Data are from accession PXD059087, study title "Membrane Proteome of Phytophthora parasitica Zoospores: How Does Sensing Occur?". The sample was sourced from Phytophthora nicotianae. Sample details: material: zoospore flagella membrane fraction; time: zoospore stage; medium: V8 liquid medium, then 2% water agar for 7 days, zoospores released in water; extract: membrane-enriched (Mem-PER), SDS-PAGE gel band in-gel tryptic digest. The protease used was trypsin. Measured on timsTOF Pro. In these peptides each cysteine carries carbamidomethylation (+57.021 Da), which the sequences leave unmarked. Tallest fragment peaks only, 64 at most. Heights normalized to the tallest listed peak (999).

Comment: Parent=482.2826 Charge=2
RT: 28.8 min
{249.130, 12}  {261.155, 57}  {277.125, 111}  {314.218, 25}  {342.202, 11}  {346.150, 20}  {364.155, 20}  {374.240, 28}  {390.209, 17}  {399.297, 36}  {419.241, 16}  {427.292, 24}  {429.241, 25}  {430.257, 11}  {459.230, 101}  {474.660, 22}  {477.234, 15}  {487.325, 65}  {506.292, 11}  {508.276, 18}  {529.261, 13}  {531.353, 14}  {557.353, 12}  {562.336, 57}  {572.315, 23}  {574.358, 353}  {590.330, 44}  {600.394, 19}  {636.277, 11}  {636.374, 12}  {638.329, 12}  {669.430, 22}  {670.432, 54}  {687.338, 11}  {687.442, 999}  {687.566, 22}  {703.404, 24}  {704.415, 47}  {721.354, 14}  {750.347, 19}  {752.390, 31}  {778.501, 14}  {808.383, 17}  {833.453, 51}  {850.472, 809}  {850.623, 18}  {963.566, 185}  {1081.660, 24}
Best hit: LM[+31.9898]LSLLNK 0.90
PTMs: dioxidation on M2 | Theoretical neutral mass: 962.5471 Da | Precursor error: +3.7 ppm | Explained intensity: 78% | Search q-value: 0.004 | Stretches of unproven order: N7-K8
Annotation:
- 261.16: y2
- 374.24: y3
- 487.33: y4
- 574.36: y5
- 687.44: y6
- 850.47: y7
- 277.13: b2
- 390.21: b3
- 477.23: b4
- 590.33: b5
- 703.40: b6
- 669.43: y6-18
- 833.45: y7-17
- 459.23: b4-18
- 572.32: b5-18
- 249.13: a2
- 364.16: int(M[+31.9898]LS)
- 427.29: int(LSLL)